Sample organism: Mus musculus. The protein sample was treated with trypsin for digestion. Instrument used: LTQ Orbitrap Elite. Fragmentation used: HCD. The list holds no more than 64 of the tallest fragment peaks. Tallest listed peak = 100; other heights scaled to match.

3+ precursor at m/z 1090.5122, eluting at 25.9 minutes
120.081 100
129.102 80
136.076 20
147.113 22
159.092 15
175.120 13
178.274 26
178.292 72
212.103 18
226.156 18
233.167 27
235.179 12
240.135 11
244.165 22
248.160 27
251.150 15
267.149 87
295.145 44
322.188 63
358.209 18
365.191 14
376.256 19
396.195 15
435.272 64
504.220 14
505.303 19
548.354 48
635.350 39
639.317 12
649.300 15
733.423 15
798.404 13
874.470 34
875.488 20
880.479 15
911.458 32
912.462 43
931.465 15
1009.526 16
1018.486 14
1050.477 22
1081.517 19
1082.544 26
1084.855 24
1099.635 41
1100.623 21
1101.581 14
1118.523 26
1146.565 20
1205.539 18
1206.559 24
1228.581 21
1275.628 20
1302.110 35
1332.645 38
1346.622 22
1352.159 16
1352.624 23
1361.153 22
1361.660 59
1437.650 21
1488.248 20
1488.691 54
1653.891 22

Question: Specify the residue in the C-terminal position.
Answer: K, lysine.

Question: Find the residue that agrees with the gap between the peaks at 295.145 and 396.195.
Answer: Between the peaks lies a gap of 101.050, matching threonine (T), for which the residue mass is 101.048.

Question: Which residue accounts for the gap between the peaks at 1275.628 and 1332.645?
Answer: A gap of 57.017 fits glycine (G), residue mass 57.021.

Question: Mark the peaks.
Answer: 147.113 [y1]; 248.160 [y2]; 376.256 [y3]; 505.303 [y4]; 733.423 [y6]; 880.479 [y7]; 1009.526 [y8]; 1146.565 [y9]; 1275.628 [y10]; 1332.645 [y11]; 1118.523 [y19^2]; 1228.581 [y21^2]; 1302.110 [y22^2]; 1437.650 [y25^2]; 295.145 [b2]; 396.195 [b3]; 129.102 [y1-H2O]; 358.209 [y6-H2O^2]; 931.465 [y16-NH3^2]; 649.300 [b6-H2O]; 267.149 [a2]; 1084.855 [prec-NH3^3]; 120.081 [imm F]; 136.076 [imm Y]

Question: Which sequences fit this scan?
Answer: FFTGDVFGYHGYTFANLGEHEFVEEKTK
Confidence in the match: confident

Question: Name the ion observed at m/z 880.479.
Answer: m/z 880.479 is identified as y7, representing the last 7 residues (FVEEKTK), charge 1+.

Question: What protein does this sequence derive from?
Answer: SUMO-activating enzyme subunit 1 (Sae1, Q9R1T2), residues 157 to 184.